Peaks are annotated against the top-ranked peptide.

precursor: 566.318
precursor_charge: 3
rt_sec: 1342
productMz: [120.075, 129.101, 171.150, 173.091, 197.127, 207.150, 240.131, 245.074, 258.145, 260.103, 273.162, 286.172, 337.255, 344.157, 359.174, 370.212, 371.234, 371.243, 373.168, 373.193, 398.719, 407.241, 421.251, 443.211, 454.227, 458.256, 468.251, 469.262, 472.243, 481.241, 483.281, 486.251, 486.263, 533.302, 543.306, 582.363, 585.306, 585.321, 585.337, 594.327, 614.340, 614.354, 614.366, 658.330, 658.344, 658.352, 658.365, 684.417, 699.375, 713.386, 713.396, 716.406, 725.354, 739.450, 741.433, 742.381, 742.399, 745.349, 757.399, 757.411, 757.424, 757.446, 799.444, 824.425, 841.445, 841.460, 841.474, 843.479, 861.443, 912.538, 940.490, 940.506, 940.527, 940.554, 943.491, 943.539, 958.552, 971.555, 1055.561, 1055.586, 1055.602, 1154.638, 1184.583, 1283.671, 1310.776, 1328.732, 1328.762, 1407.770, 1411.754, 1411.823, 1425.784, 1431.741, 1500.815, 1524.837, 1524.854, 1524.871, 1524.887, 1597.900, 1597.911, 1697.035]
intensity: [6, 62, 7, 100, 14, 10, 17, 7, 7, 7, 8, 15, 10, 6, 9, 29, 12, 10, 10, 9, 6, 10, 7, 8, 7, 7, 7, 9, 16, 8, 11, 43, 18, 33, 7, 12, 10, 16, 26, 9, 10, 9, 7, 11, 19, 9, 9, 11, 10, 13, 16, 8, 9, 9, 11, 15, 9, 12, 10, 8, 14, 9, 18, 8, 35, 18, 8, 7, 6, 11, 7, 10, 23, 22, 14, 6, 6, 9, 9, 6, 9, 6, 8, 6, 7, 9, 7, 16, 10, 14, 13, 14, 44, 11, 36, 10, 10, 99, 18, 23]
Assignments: 173.09 [y2]; 197.13 [b2]; 286.17 [y3]; 359.17 [int MQV]; 370.21 [y7-H2O^2]; 371.23 [int EKL]; 373.17 [int DEK]; 373.19 [int IMQ]; 443.21 [int VVDE]; 469.26 [b5]; 472.24 [int VDEK]; 486.25 [int DEKL]; 543.31 [y5]; 582.36 [b6]; 614.34 [int PSGKIM]; 658.34 [y6]; 713.40 [b7]; 742.40 [y14-NH3^2]; 757.41 [y7]; 799.44 [y15^2]; 824.43 [b8-NH3]; 841.46 [b8]; 912.54 [a9]; 940.53 [b9]; 1154.64 [b11]; 1283.67 [b12]; 1411.75 [b13]; 1500.82 [y14]; 1524.84 [b14]; 1597.90 [y15]
Top candidate: VPSGKIMQVVDEKLPG
Confidence: 99%
Modifications: none
Chemical formula: C75H129N19O23S
Calculated mass: 1695.9229 Da
Backbone bonds with an ion: 12 of 15
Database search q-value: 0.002
Species: Homo sapiens
Neutral mass: 1695.932 Da

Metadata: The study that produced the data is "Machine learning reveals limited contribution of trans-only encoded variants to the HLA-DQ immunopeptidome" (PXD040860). Sample source (organism): Homo sapiens. Recorded for this sample: run type: fraction series; strain: IHW09063; material: HLA-homozygous B lymphoblastoid cells; medium: RPMI with 15% fetal bovine serum and sodium pyruvate; extract: HLA-DQ-bound peptides (SPVL3 antibody affinity eluate); fraction: RP-HPLC fraction 22. Prep note: protease digestion skipped. The experiment used TripleTOF 5600 as its mass spectrometer.